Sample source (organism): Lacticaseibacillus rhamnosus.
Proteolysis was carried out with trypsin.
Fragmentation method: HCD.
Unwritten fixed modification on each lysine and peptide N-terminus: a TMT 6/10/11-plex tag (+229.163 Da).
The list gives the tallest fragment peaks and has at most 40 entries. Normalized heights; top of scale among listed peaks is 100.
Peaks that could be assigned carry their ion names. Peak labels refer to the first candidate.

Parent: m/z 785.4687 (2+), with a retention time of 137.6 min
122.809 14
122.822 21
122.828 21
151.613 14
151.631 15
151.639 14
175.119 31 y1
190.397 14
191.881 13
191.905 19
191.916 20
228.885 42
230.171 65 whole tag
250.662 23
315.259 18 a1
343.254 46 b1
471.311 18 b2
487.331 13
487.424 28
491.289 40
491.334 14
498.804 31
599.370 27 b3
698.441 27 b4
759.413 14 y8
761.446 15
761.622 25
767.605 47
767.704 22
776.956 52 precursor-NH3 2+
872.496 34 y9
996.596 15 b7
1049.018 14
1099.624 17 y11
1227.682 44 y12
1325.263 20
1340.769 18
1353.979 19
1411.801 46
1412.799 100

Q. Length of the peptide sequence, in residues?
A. 13 residues.

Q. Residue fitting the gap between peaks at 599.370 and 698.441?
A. The step is 99.071; valine (V) has residue mass 99.068 and matches it.

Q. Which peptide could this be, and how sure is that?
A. IQQVINAAASLGR (confidence 99%)